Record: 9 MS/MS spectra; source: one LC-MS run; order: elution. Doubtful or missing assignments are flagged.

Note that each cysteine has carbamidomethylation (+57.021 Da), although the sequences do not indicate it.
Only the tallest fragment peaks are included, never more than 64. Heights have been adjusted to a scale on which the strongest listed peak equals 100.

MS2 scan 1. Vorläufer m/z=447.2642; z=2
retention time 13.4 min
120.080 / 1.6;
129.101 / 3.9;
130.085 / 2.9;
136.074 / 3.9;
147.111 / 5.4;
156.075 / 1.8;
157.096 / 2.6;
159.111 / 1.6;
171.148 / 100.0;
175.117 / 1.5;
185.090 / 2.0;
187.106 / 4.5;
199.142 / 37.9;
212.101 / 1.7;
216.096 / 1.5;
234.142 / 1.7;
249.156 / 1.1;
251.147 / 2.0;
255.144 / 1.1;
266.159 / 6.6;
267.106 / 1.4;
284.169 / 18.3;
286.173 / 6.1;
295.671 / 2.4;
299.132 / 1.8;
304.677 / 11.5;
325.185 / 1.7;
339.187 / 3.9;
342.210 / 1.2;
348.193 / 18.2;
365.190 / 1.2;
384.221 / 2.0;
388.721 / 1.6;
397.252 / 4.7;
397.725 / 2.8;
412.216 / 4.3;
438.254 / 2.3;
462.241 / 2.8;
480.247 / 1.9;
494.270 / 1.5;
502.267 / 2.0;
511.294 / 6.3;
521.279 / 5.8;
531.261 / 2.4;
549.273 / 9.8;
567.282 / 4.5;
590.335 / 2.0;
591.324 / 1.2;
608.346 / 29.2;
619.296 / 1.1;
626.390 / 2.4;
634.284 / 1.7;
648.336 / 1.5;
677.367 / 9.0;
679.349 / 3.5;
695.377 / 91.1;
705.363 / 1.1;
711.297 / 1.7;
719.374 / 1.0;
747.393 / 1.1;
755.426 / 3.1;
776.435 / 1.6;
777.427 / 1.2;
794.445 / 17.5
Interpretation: VVTGYARK [low, 50%]
Ion assignments: a2 (171.148); y6 (695.377); b2 (199.142); y6(2+) (348.193); y7 (794.445); y6-H2O (677.367); y1 (147.111); y6-H2O(2+) (339.187); y1-H2O (129.101); Imm-Y (136.074); y1-NH3 (130.085); y7(2+) (397.725); p-H2O(2+) (438.254); b5-H2O (502.267); y7-H2O (776.435); y7-H2O(2+) (388.721)

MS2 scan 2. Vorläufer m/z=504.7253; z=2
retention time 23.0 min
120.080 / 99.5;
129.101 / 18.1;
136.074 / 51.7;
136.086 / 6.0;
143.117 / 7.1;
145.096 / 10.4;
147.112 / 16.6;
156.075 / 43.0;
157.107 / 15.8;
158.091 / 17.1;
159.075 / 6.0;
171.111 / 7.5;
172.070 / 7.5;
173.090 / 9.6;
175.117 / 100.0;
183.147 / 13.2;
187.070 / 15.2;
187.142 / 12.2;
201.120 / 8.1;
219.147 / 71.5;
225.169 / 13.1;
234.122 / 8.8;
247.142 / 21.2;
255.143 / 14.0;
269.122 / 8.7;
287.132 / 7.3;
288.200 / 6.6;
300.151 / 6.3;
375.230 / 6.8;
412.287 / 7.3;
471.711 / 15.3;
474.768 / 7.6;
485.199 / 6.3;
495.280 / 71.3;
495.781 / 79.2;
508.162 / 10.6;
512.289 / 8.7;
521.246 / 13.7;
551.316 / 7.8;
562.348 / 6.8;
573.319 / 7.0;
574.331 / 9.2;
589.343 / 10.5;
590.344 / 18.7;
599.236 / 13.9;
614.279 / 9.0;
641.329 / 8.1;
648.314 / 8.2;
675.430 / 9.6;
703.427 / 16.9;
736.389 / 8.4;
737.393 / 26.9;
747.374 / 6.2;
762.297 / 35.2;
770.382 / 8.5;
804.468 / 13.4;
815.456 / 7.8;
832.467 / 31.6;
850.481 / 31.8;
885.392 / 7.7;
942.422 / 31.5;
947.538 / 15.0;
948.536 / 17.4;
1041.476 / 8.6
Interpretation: FVYNDDVH [medium, 80%]
Ion assignments: Imm-F (120.080); a2 (219.147); Imm-Y (136.074); y1 (156.075); y6 (762.297); b2 (247.142); y2 (255.143); y5 (599.236); int. YNDD (508.162); y4 (485.199)

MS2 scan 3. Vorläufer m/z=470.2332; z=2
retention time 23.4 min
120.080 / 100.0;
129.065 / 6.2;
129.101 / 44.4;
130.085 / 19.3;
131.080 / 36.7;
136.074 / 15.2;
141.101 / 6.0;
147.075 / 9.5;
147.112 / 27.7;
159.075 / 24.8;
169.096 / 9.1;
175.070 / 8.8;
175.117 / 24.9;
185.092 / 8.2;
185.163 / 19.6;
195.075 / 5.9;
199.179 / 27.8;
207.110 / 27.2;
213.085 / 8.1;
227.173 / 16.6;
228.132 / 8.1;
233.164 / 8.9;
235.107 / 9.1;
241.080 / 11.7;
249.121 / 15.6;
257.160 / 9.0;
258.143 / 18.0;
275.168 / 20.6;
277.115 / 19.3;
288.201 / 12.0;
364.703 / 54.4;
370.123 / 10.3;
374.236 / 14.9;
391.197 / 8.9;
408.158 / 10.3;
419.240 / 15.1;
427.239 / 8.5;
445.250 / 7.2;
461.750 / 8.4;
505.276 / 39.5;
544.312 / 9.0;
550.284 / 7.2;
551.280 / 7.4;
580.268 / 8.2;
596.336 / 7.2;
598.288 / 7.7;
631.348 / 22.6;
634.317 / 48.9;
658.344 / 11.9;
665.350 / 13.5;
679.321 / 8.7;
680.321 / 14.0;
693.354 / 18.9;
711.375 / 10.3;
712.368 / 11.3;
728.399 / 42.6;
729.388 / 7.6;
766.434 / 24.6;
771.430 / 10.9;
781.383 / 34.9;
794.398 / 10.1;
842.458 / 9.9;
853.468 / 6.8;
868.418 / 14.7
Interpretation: ASFEMVQK [high, 99%]
Ion assignments: Imm-F (120.080); y5 (634.317); y1-H2O (129.101); y4 (505.276); a2 (131.080); y6 (781.383); y1 (147.112); b2 (159.075); y2 (275.168); y1-NH3 (130.085); y2-NH3 (258.143); y3 (374.236); y7 (868.418); int. FEM (408.158); y2-H2O (257.160); y6(2+) (391.197)

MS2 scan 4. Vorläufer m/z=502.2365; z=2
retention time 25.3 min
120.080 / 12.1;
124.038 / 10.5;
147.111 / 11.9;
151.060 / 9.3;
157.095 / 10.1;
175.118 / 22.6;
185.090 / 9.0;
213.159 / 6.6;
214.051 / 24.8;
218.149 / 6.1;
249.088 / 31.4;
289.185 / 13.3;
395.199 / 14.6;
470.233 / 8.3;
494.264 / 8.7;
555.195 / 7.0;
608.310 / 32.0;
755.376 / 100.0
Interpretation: TM[+15.9949]FNVGYR [fairly high, 95%]
Ion assignments: y6 (755.376); y5 (608.310); b2 (249.088); y1 (175.118); y3 (395.199); Imm-F (120.080); int. VG (157.095); b2-CH4SO (185.090); y4 (494.264); p-CH4SO(2+) (470.233)

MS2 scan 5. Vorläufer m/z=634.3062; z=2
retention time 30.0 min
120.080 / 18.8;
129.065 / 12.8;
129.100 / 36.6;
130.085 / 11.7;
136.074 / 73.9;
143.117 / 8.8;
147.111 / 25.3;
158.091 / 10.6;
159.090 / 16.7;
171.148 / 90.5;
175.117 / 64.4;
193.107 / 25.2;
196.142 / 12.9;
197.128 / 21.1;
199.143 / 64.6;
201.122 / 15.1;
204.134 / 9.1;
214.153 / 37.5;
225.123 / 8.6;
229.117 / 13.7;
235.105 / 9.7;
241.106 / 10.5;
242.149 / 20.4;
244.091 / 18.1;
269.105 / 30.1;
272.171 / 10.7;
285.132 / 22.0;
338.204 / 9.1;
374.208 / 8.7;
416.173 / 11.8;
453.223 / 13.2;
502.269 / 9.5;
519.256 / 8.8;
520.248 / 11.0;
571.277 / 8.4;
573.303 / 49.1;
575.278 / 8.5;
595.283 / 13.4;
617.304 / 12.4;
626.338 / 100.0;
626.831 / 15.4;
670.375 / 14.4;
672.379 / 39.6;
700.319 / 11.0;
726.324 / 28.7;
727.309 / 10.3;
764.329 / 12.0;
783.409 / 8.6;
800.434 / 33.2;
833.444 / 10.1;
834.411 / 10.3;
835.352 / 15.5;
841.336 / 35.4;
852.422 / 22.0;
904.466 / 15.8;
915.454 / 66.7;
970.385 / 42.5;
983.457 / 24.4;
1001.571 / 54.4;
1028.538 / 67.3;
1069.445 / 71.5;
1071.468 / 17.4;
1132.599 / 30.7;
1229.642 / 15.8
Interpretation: VVVEDMAAYDR [fairly high, 90%]
Ion assignments: a2 (171.148); Imm-Y (136.074); y9 (1069.445); b2 (199.143); y1 (175.117); y8 (970.385); y7 (841.336); y6 (726.324); y5 (595.283); y1-NH3 (158.091)

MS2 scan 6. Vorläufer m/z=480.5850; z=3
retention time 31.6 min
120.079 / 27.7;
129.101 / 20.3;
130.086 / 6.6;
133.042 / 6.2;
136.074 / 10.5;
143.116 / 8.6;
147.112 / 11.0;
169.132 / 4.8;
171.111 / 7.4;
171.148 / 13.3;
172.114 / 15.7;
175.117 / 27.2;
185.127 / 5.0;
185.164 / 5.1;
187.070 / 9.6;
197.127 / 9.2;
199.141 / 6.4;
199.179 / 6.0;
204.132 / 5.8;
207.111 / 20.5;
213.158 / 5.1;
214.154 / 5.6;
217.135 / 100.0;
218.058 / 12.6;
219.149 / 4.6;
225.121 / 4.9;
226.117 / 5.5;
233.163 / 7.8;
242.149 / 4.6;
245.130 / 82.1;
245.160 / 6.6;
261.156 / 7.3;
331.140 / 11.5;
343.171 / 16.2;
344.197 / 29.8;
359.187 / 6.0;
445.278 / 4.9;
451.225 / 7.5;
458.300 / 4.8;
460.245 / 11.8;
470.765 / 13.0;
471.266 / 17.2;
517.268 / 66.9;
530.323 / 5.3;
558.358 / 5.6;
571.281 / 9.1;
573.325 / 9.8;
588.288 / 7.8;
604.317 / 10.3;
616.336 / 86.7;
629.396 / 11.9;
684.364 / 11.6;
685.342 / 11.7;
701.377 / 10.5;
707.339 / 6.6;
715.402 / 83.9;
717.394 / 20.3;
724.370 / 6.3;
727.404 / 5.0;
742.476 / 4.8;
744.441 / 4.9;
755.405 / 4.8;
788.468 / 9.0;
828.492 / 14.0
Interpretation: DRLDALAPHFER [medium, 75%]
Ion assignments: Imm-F (120.079); y1 (175.117); y5(2+) (343.171); y5 (685.342); b6 (684.364); b5 (571.281); y4 (588.288); y3 (451.225); y3(2+) (226.117); a7 (727.404); b7 (755.405)

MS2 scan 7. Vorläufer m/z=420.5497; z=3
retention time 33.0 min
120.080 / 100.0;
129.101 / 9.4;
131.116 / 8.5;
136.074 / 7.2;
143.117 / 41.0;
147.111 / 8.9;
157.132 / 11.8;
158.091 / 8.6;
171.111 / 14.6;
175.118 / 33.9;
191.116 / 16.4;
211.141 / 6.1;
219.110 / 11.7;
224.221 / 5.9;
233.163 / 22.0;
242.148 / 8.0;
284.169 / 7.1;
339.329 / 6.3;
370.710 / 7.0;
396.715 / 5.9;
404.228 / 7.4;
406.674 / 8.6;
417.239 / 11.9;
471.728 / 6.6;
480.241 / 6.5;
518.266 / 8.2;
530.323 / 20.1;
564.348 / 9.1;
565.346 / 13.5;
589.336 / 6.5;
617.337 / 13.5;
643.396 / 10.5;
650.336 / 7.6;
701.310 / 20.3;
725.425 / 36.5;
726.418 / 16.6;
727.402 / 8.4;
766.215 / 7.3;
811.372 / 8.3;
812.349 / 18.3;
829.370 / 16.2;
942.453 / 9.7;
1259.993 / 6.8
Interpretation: VAFIQACWHK [fairly high, 95%]
Ion assignments: Imm-F (120.080); a2 (143.117); y5 (701.310); y6-NH3 (812.349); int. AF-CO (191.116); y6 (829.370); b2 (171.111); int. AF (219.110); y7 (942.453); y1-H2O (129.101); y1 (147.111); y6-NH3(2+) (406.674); int. IQ (242.148); y2 (284.169); y7(2+) (471.728)

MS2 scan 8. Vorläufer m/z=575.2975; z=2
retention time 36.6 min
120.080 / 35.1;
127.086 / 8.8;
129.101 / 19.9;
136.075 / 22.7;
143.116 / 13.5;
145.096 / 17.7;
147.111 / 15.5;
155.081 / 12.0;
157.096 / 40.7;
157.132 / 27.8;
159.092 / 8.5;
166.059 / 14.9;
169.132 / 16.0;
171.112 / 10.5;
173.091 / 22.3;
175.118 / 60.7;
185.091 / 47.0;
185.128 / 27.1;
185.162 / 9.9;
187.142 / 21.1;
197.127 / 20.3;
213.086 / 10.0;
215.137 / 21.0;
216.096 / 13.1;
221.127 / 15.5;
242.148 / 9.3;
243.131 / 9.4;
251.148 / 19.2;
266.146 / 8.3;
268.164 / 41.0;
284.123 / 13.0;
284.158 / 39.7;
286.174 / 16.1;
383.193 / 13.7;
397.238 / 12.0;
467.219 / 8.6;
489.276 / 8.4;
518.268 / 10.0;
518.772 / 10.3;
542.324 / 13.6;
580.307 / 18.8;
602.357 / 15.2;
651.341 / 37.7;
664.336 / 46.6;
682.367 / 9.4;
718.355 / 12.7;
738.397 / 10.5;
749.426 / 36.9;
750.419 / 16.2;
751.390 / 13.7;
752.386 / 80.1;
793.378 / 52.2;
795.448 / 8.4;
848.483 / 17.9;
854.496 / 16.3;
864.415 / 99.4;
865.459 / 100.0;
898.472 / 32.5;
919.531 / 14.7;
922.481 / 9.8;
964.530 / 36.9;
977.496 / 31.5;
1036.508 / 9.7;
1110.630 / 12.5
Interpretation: ATLAEFNLDR [fairly high, 90%]
Ion assignments: y7 (864.415); y1 (175.118); y6 (793.378); y5 (664.336); b3-H2O (268.164); Imm-F (120.080); y8 (977.496); b2 (173.091); a2 (145.096); b3 (286.174); b2-H2O (155.081)

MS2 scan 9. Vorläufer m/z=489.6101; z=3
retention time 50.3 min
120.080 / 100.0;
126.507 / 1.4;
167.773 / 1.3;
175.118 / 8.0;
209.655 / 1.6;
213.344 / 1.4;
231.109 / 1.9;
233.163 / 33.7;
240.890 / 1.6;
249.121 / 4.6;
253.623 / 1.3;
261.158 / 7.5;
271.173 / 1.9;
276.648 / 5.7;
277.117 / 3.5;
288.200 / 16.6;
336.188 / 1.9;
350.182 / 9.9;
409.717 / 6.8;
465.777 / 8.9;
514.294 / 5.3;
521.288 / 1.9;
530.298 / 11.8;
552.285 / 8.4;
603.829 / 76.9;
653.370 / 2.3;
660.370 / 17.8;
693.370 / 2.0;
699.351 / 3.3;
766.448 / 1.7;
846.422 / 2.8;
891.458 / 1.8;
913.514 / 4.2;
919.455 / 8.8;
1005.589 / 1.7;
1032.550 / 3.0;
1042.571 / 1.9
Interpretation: FLFEFIRPEIR [high, 99%]
Ion assignments: Imm-F (120.080); y9(2+) (603.829); a2 (233.163); y10(2+) (660.370); y2 (288.200); y8(2+) (530.298); y7(2+) (465.777); y1 (175.118); b2 (261.158); y4 (514.294); int. FE-CO (249.121); y7-NH3 (913.514); int. FE (277.117); b8-H2O (1032.550); y5-NH3 (653.370); y2-NH3 (271.173); y8-NH3 (1042.571); y8-H2O(2+) (521.288); y6-NH3 (766.448)

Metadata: The peptides come from proteins digested with trypsin. Which instrument and fragmentation? Orbitrap Exploris 480 and HCD.